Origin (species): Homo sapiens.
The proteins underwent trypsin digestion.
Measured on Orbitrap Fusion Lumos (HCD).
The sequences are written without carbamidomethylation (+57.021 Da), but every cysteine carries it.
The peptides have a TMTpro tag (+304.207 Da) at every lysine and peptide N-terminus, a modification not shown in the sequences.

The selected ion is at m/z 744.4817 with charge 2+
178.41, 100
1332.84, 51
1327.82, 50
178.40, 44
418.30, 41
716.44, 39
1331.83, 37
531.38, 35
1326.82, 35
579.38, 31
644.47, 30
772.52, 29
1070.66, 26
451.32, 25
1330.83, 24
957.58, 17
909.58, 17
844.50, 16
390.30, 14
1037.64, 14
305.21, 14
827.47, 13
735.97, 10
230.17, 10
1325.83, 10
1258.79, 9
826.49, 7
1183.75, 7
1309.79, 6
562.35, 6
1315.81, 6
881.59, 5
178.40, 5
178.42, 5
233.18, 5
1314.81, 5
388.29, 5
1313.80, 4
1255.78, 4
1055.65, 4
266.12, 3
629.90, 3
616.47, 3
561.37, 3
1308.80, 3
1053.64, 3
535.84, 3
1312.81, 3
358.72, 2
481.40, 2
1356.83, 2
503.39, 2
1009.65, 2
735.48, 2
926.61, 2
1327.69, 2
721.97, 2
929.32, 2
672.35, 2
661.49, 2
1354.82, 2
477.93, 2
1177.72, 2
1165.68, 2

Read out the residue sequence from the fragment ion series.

The uncharged mass of the precursor at m/z 744.4817 (2+) is 1486.949 Da.

The y-ion series, read from the C-terminus, with a start of 19.018 (water plus a proton):
y1 451.32: +432.30 = K(+304.21)
y2 579.38: +128.06 = Q
y3 716.44: +137.06 = H
y4 844.50: +128.06 = Q
y5 957.58: +113.08 = L/I
y6 1070.66: +113.08 = L/I
The gap from the last y ion to the whole peptide (MH+) is 417.30, which corresponds to L/I with the terminal +304.21

With a proton (1.007) as the starting point, the b ladder from the N-terminus reads:
b1 418.30: +417.29 = L/I with the terminal +304.21
b2 531.38: +113.08 = L/I
b3 644.47: +113.09 = L/I
b4 772.52: +128.05 = Q
b5 909.58: +137.06 = H
b6 1037.64: +128.06 = Q
Step from the final b ion to the whole peptide (MH+ - H2O): 432.31 = K(+304.21)

The peptide in the match is ILIQHQK, at 1486.948 Da by calculation. The ladders do not distinguish L from I.

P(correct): 99%
Fragment ions:
- 266.12: internal QH
- 305.21: intact tag
- 390.30: a1
- 418.30: b1
- 451.32: y1
- 503.39: a2
- 531.38: b2
- 535.84: y6^2+
- 561.37: y2-18
- 562.35: y2-17
- 579.38: y2
- 616.47: a3
- 644.47: b3
- 716.44: y3
- 735.48: precursor-18^2+
- 735.97: precursor-17^2+
- 772.52: b4
- 826.49: y4-18
- 827.47: y4-17
- 844.50: y4
- 881.59: a5
- 909.58: b5
- 957.58: y5
- 1009.65: a6
- 1037.64: b6
- 1053.64: y6-17
- 1070.66: y6